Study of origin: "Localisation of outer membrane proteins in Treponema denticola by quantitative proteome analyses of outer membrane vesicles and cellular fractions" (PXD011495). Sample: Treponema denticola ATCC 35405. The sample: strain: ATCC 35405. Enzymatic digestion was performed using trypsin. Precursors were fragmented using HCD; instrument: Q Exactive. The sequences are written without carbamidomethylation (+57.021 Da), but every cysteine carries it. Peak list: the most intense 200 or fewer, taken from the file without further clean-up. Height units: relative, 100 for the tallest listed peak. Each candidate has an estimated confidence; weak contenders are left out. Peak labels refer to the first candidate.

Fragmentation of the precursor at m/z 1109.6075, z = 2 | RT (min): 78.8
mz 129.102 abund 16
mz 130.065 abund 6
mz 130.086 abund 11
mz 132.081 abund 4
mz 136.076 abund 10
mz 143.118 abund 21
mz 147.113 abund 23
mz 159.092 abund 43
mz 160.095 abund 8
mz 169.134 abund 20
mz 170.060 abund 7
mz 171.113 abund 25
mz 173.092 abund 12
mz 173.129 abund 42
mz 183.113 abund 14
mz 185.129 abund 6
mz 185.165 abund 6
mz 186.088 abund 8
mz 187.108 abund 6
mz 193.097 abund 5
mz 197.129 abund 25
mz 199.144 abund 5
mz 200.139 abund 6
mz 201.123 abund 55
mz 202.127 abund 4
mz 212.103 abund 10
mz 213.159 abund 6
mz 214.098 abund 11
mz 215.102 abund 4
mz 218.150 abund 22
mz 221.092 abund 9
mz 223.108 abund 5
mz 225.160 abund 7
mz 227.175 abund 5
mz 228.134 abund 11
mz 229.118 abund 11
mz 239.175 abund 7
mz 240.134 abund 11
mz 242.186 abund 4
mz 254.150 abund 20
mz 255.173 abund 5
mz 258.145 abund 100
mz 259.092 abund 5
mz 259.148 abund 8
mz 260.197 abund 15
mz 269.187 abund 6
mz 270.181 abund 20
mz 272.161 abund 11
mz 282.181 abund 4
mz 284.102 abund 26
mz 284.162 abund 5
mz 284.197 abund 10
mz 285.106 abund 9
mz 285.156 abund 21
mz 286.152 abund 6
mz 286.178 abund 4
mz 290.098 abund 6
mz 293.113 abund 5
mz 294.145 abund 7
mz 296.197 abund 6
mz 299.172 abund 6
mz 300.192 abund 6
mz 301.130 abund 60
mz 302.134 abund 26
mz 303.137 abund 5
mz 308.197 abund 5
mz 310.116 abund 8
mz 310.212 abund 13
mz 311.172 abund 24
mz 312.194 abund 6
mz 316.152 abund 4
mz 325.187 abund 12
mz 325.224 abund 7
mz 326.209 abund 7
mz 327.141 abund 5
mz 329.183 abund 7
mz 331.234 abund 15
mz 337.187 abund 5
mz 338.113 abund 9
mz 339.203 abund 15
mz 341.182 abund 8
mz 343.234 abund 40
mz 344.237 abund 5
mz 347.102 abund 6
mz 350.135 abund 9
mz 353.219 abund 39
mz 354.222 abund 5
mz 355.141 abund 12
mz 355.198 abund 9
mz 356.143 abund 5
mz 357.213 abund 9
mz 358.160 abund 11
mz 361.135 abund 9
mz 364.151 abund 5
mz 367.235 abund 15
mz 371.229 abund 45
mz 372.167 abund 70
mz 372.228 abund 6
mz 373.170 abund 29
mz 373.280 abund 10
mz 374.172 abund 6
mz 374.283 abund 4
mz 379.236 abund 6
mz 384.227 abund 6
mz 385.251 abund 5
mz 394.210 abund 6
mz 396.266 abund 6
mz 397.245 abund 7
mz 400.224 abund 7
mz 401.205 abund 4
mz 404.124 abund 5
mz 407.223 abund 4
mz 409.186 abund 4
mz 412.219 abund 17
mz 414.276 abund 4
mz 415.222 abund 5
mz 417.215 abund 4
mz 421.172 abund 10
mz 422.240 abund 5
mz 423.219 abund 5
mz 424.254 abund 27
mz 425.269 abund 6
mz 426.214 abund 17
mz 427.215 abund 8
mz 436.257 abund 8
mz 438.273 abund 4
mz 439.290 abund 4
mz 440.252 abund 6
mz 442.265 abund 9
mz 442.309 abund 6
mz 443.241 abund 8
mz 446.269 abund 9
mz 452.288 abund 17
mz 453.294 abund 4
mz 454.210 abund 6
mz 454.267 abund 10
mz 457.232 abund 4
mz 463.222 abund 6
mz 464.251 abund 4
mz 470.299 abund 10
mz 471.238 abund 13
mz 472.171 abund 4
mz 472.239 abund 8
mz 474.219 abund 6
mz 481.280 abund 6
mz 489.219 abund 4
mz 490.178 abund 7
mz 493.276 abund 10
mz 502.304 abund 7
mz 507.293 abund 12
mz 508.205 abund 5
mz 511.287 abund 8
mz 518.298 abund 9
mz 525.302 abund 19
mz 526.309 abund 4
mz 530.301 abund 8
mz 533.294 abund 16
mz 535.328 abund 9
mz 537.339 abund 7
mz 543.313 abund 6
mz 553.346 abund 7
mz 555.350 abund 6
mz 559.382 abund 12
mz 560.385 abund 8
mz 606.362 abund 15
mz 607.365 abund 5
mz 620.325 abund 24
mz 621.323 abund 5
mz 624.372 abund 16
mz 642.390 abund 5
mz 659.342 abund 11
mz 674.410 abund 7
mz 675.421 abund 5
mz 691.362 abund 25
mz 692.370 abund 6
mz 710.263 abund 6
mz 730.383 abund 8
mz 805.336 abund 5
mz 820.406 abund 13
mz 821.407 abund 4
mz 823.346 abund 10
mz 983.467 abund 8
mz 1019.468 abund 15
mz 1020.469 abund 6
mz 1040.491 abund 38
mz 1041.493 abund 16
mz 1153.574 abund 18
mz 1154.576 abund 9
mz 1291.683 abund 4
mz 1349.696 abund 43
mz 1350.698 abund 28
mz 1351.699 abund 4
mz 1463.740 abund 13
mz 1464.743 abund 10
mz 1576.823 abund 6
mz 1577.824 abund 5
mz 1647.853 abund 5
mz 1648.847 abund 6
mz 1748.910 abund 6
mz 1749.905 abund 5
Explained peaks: 147.113 y1 +K, 218.150 y2 +A, 331.234 y3 +I, 533.294 y5 +SD, 620.325 y6 +S, 691.362 y7 +A, 820.406 y8 +E, 983.467 y9 +Y, 1040.491 y10 +G, 1153.574 y11 +I, 1349.696 y13 +PV, 1463.740 y14 +N, 1576.823 y15 +L, 1647.853 y16 +A, 1748.910 y17 +T, 201.123 b2 +SI, 258.145 b3 +G, 371.229 b4 +L, 470.299 b5 +V, 129.102 y1-H2O, 130.086 y1-NH3, 200.139 y2-H2O, 183.113 b2-H2O, 240.134 b3-H2O, 353.219 b4-H2O, 452.288 b5-H2O, 624.372 b7-H2O, 173.129 a2, 343.234 a4, 254.150 internal VTA-H2O, 270.181 internal GLV, 272.161 internal VTA, 284.197 internal IGL, 286.178 internal TAL, 290.098 internal SSD, 299.172 internal ALN, 310.212 internal PVI, 311.172 internal NPV, 316.152 internal SDI, 325.187 internal LNP, 350.135 internal GYE, 361.135 internal ASSD, 364.151 internal YEA, 367.235 internal PVIG, 421.172 internal GYEA, 424.254 internal LNPV, 463.222 internal IGYE, 530.301 internal PVIGY, 659.342 internal PVIGYE, 136.076 Imm-Y, 202.127 b2 isotope, 259.148 b3 isotope, 344.237 a4 isotope, 354.222 b4-H2O isotope, 453.294 b5-H2O isotope, 621.323 y6 isotope, 692.370 y7 isotope, 821.407 y8 isotope, 1041.493 y10 isotope, 1154.576 y11 isotope, 1350.698 y13 isotope, 1351.699 y13 2nd isotope, 1464.743 y14 isotope, 1577.824 y15 isotope, 1648.847 y16 isotope, 1749.905 y17 isotope
Potential peptides:
1. SIGLVTALNPVIGYEASSDIAK (almost certain)
Formula: C99H164N24O33
Calculated monoisotopic mass: 2217.1893 Da
Intensity explained: 46%
Bond coverage: 18 of 21
Species: Treponema denticola
Precursor neutral mass: 2217.200 Da